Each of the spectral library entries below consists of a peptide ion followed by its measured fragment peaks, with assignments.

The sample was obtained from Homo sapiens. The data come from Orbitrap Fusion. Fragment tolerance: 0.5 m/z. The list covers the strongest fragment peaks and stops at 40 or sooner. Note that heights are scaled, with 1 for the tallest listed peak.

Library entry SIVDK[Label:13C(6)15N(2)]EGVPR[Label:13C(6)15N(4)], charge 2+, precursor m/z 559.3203
110.08[0.11]
120.12[0.12]
129.08[0.13]
137.13[0.30]
141.07[0.11]
169.03[0.18]
171.06[0.36]
173.12[1.00] "a2"
174.10[0.12]
175.06[0.17]
181.01[0.15]
185.06[0.14] "y1"
199.07[0.14]
201.09[0.49] "b2"
216.07[0.30]
240.11[0.14]
242.09[0.24]
282.08[0.19] "y2 or b3-H2O"
352.22[0.18] "y6++"
417.21[0.18]
429.62[0.13]
438.24[0.39] "y4"
459.39[0.26] "y8++"
463.24[0.11]
516.27[0.23] "y9++"
567.31[0.40] "y5"
591.22[0.12]
645.31[0.22]
690.37[0.15]
703.39[0.38] "y6"
704.38[0.13] "y6 13C"
761.35[0.12]
773.33[0.35]
818.40[0.59] "y7"
819.37[0.21]
858.43[0.19]
902.45[0.42]
903.40[0.28]
917.49[0.53] "y8"
918.49[0.24] "y8 13C"
Estimated confidence: 99%

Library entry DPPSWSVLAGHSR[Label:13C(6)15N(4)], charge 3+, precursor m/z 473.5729
125.09[0.13]
129.05[0.23]
130.04[0.16]
136.10[0.13]
137.09[0.19]
155.08[0.13]
157.03[0.19]
159.02[0.47] "imm(W)"
167.05[0.20] "y1-H2O"
173.07[0.14]
185.10[1.00] "y1"
186.08[0.11]
187.06[0.22]
201.10[0.13]
213.07[0.17] "b2"
216.10[0.14]
233.30[0.14]
246.16[0.14]
266.08[0.11]
269.18[0.11] "y5++"
272.10[0.13] "y2"
353.17[0.15]
440.17[0.15]
448.19[0.11] "y4-H2O"
466.19[0.36] "y4"
537.28[0.64] "y5"
538.23[0.16] "y5 13C"
597.27[0.18]
650.33[0.57] "y6"
651.29[0.13] "y6 13C"
692.41[0.12]
732.41[0.20] "y7-NH3"
749.44[0.21] "y7"
833.47[0.12]
836.42[0.41] "y8"
837.36[0.19] "y8 13C"
1022.49[0.17] "y9"
1023.47[0.11] "y9 13C"
1109.51[0.20] "y10"
1110.43[0.11] "y10 13C"
Estimated confidence: 99%

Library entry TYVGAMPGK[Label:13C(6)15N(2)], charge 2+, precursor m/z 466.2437
101.15[0.09]
102.10[0.04]
104.07[0.04] "imm(M)"
110.08[0.03]
120.07[0.52]
121.03[0.04]
136.11[0.21] "imm(Y)"
137.07[0.14]
155.05[0.16] "y1"
162.02[0.05]
173.04[0.06]
185.11[0.03]
192.07[0.06]
193.11[0.04]
194.11[0.05] "y2-H2O"
207.06[0.10]
212.15[0.11] "y2"
215.10[0.04]
217.07[0.07]
228.07[0.10]
235.16[0.05]
237.08[1.00] "a2"
238.08[0.12]
265.07[0.17] "b2"
266.11[0.06]
283.20[0.04]
284.14[0.06]
291.14[0.05] "y3-H2O"
309.13[0.79] "y3"
310.14[0.09]
355.20[0.06]
440.26[0.07] "y4"
456.17[0.07]
534.27[0.03]
568.27[0.13] "y6"
569.30[0.09]
667.30[0.11] "y7"
668.27[0.05] "y7 13C"
698.38[0.04]
785.38[0.07]
Estimated confidence: 99%

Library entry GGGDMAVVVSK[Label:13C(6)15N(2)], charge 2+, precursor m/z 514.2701
110.12[0.29]
115.03[0.14] "b2"
120.08[1.00]
129.06[0.28]
136.06[0.19]
137.13[0.44] "y1-H2O"
145.13[0.14]
147.07[0.16]
155.12[0.19] "y1"
171.11[0.20]
173.08[0.19]
175.06[0.21]
185.13[0.22]
199.14[0.15]
201.10[0.14]
224.15[0.13] "y2-H2O"
233.15[0.12]
242.09[0.27] "y2"
267.11[0.38]
270.13[0.13]
295.12[0.12]
341.20[0.18] "y3"
343.25[0.19]
357.17[0.13]
369.21[0.14]
440.30[0.18] "y4"
506.09[0.12]
539.33[0.12] "y5"
548.24[0.18]
573.29[0.17]
610.37[0.20] "y6"
617.33[0.12]
618.32[0.15]
621.29[0.20]
667.38[0.14]
668.38[0.17]
685.40[0.13]
734.36[0.27]
741.36[0.20] "y7"
830.41[0.17]
Estimated confidence: 99%

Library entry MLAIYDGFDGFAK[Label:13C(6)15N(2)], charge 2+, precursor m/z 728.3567
136.10[0.12] "imm(Y)"
137.11[0.08]
155.08[0.06] "y1"
157.06[0.18]
172.07[0.26]
185.13[0.09]
205.12[0.04]
217.18[1.00] "a2"
218.16[0.11]
219.16[0.04]
226.19[0.10] "y2"
245.12[0.68] "b2"
246.04[0.07]
249.08[0.04]
298.17[0.04] "b3-H2O"
316.13[0.68] "b3"
317.13[0.10]
320.13[0.08]
373.20[0.09] "y3"
401.25[0.08] "a4"
430.31[0.32] "y4"
431.32[0.07] "y4 13C"
545.24[0.10] "y5"
546.17[0.05]
692.28[0.06] "y6"
720.05[0.06]
749.36[0.29] "y7"
750.34[0.11] "y7 13C"
839.37[0.04]
864.36[0.22] "y8"
865.38[0.13] "y8 13C"
1027.46[0.44] "y9"
1028.43[0.25] "y9 13C"
1029.40[0.11]
1140.51[0.14] "y10"
1141.53[0.11] "y10 13C"
1142.47[0.05]
1211.53[0.22] "y11"
1212.51[0.15]
1213.60[0.07]
Estimated confidence: 99%

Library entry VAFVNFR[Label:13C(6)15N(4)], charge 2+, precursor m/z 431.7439
110.10[0.09]
120.05[0.94] "imm(F)"
121.07[0.07]
130.14[0.08]
137.10[0.07]
141.07[0.20]
143.07[0.65] "a2"
147.10[0.09]
159.05[0.07]
167.07[0.12] "y1-H2O"
171.08[0.32] "b2"
173.11[0.10]
185.18[0.31] "y1"
191.15[0.13]
201.16[0.10]
214.09[0.07]
219.16[0.35]
234.13[0.14]
247.10[0.12]
262.05[0.23]
263.07[0.07]
272.20[0.07]
273.14[0.07] "y4++"
314.16[0.15] "y2-H2O"
318.18[0.07] "b3"
332.16[0.10] "y2"
361.13[0.18]
362.10[0.09]
411.13[0.10]
428.20[0.13] "y3-H2O"
429.18[0.09]
446.21[0.44] "y3"
447.20[0.07] "y3 13C"
545.26[0.54] "y4"
546.24[0.11] "y4 13C"
562.32[0.07]
692.31[1.00] "y5"
693.30[0.24] "y5 13C"
763.41[0.61] "y6"
764.38[0.21] "y6 13C"
Estimated confidence: 99%